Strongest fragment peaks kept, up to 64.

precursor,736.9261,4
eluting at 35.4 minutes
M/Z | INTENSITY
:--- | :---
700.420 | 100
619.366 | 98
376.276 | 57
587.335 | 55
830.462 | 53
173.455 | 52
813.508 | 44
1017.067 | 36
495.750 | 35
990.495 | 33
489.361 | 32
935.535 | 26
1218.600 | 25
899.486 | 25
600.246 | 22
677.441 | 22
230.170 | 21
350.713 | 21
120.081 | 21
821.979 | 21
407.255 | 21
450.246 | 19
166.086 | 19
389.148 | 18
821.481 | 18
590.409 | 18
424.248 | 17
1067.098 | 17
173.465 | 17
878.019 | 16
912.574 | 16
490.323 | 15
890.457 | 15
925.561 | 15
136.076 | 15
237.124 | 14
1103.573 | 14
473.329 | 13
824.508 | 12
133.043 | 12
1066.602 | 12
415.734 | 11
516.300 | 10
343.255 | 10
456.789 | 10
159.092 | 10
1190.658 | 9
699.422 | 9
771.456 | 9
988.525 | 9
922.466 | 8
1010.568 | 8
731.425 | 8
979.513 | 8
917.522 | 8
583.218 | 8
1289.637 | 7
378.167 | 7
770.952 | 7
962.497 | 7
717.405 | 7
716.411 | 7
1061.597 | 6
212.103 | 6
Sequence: (tmt)-GSAAAIIVYDITK(tmt)EETFSTLK(tmt)
Certainty: confident, 99%
Molecular formula: C126[13C]12H225N26[15N]3O40; Mass error: -0.8 ppm; Intensity explained: 47%; Bonds covered: 15 of 20; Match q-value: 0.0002; Species: Homo sapiens; Order not fixed by the main ion series: G1-A4, K13-E15
Identified fragments: 120.081 [immonium F], 136.076 [immonium Y], 230.170 [tag ion], 376.276 [y1], 378.167 [int VYD], 489.361 [y2], 516.300 [b4], 587.335 [b5], 590.409 [y3], 677.441 [y4], 700.420 [b6], 770.952 [y9(2+)], 771.456 [y9(2+) M+1], 813.508 [b7], 821.481 [y10(2+)], 821.979 [y10(2+) M+1], 824.508 [y5], 878.019 [y11(2+)], 912.574 [b8], 925.561 [y6], 935.535 [y12(2+)], 1010.568 [b15(2+)], 1017.067 [y13(2+)], 1066.602 [y14(2+)], 1067.098 [y14(2+) M+1], 1190.658 [b10]

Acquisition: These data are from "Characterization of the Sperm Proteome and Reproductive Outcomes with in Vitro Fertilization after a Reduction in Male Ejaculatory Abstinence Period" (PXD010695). In terms of species, the sample is from Homo sapiens. Recorded for this sample: material: sperm from semen; clinical group: normal. The enzyme used for digestion was trypsin. Data were collected with HCD fragmentation on Orbitrap Fusion.